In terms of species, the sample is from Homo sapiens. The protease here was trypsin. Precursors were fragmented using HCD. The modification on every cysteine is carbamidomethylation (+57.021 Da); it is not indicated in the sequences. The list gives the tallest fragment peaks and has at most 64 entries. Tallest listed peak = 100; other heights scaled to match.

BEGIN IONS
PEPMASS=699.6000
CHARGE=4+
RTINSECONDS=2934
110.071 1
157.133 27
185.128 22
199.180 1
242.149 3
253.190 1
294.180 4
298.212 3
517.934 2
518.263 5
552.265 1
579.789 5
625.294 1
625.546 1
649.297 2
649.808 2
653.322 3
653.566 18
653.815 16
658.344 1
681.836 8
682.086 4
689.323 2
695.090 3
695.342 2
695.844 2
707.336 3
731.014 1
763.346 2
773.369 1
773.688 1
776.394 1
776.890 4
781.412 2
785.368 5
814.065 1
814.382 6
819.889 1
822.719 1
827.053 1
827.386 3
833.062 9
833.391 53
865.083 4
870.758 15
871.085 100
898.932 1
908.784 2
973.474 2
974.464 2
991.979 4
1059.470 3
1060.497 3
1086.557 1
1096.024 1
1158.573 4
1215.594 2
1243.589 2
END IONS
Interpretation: ALLGSYAHSVEDTHVQ(deam)IGQVHEEFK, 75%; ALLGSYAHSVEDTHVQIGQVHEEFK picked at isotope +1, 10%
Protein's organism: Homo sapiens
Assignments, assuming the first: {"294.180": "y2+", "552.265": "y4+", "689.323": "y5+", "973.474": "y8+", "1086.557": "y9+", "1215.594": "y10+", "776.890": "y13++", "518.263": "y13+++", "898.932": "y15++", "991.979": "y17++", "1060.497": "y18++", "707.336": "y18+++", "1096.024": "y19++", "731.014": "y19+++", "785.368": "y20+++", "814.382": "y21+++", "833.391": "y22+++", "625.294": "y22++++", "871.085": "y23+++", "653.566": "y23++++", "908.784": "y24+++", "681.836": "y24++++", "185.128": "b2+", "298.212": "b3+", "1243.589": "b12+", "157.133": "a2+", "695.090": "precursor-H2O++++", "695.342": "precursor-NH3++++", "110.071": "immonium H", "625.546": "y22++++ isotope", "653.815": "y23++++ isotope", "682.086": "y24++++ isotope"}